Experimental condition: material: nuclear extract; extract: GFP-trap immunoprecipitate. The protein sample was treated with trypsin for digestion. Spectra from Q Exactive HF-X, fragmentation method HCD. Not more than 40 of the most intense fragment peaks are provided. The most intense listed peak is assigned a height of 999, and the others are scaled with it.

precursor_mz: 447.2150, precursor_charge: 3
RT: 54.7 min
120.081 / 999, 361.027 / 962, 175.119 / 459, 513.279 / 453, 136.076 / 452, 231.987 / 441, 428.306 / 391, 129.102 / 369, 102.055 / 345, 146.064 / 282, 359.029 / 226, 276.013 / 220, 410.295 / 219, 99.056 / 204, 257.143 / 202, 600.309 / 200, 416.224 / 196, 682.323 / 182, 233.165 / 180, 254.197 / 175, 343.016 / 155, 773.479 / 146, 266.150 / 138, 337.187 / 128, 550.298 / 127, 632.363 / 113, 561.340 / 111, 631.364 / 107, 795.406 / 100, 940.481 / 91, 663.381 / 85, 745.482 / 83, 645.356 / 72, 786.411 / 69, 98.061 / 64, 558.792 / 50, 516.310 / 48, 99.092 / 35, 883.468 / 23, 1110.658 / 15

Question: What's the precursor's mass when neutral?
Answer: Applying (m/z − 1.00728) × 3 yields 1338.623 Da.

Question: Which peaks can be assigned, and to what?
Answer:
- y1 +R, 175.12
- y4 +GPS, 416.22
- y5 +P, 513.28
- y5++, 257.14
- y6 +S, 600.31
- y8 +SV, 786.41
- y9 +P, 883.47
- y10 +G, 940.48
- a1, 146.06
- immonium E, 102.06

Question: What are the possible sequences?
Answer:
- [Acetyl]-MEPGPSVSPGPSR [confident]

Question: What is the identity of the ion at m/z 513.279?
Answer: The peak at m/z 513.279 is assigned to y5, which represents the last 5 residues (PGPSR), charge 1+.

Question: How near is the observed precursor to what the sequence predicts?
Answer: The theoretical m/z is 447.2152, which gives an error of -0.5 ppm.

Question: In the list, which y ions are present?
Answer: y1, y4, y5, y6, y8, y9 and y10.